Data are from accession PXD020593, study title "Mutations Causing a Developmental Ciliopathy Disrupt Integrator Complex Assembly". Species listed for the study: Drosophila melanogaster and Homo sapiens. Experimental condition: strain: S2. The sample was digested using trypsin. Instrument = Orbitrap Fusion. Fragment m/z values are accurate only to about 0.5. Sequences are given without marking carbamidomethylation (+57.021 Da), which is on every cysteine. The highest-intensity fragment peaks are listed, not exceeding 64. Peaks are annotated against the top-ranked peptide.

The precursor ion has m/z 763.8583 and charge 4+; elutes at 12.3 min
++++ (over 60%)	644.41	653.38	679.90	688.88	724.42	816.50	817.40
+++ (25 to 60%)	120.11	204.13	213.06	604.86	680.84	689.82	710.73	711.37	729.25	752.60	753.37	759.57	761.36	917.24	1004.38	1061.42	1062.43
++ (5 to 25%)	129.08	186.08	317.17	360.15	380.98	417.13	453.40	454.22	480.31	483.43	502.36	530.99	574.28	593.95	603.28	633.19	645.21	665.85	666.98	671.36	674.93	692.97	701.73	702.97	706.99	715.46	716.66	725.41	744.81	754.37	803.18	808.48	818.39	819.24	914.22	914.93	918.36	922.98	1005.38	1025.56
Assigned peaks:
b15++ 688.88
b16++ 724.42
y8+ 816.50
b14++ 653.38
y11+ 1061.42
y14++ 710.73
imm(F) 120.11
b17++ 752.60
y11+ 13C 1062.43
y2+ 204.13
precursor-H2O++++ 759.57
y7+ 729.25
y10+ 1004.38
y12++ 604.86
y9+ 917.24
b11++ or y11++ 530.99
b7-H2O+ 633.19
b16-H2O++ 715.46
b10++ 480.31
y16++ 803.18
y2-H2O+ 186.08
b20++ 922.98
y4+ 454.22
y9+ 13C 918.36
y3+ 317.17
b12++ 574.28
y10+ 13C 1005.38
b16+++ 483.43
Suggested sequence: AALHNSGHGNTSGTAAGQPDFGSTSSSTHIGK 99%
Modifications: none; Precursor mass error: +0.3 ppm; Share of listed intensity explained: 51%; Bonds covered: 16 of 31; Organism: Drosophila melanogaster; Measured neutral mass: 3051.404 Da; Order taken from the database: A1-N10, T11-S12, G13-T14, P19-D20, S26-T28, G31-K32